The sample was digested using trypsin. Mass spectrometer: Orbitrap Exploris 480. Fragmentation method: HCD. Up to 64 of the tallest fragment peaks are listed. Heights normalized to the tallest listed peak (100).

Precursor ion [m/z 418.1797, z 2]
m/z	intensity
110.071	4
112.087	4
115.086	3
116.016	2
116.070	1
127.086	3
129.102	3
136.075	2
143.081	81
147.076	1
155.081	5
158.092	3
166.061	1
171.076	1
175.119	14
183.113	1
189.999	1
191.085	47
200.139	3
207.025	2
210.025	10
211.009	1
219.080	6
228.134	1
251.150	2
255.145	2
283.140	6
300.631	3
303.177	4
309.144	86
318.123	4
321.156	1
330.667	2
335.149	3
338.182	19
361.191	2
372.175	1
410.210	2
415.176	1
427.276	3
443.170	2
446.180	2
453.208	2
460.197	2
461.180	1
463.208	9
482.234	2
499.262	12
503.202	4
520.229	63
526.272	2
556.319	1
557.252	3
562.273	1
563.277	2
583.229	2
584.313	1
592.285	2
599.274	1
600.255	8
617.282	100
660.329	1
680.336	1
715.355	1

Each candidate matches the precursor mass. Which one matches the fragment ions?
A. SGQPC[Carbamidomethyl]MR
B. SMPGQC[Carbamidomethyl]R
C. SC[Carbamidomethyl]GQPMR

Which one? B, SMPGQC[Carbamidomethyl]R.

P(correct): 0.99
Marked peaks: 112.09 [R-NH3 immonium], 127.09 [int PG-CO], 155.08 [int PG], 158.09 [y1-NH3], 175.12 [y1], 191.09 [a2], 219.08 [b2], 283.14 [int PGQ], 300.63 [y5-NH3 2+], 309.14 [y5 2+], 318.12 [y2-NH3], 335.15 [y2], 443.17 [int PGQC[Carbamidomethyl]], 446.18 [y3-NH3], 463.21 [y3], 503.20 [y4-NH3], 520.23 [y4], 600.26 [y5-NH3], 617.28 [y5]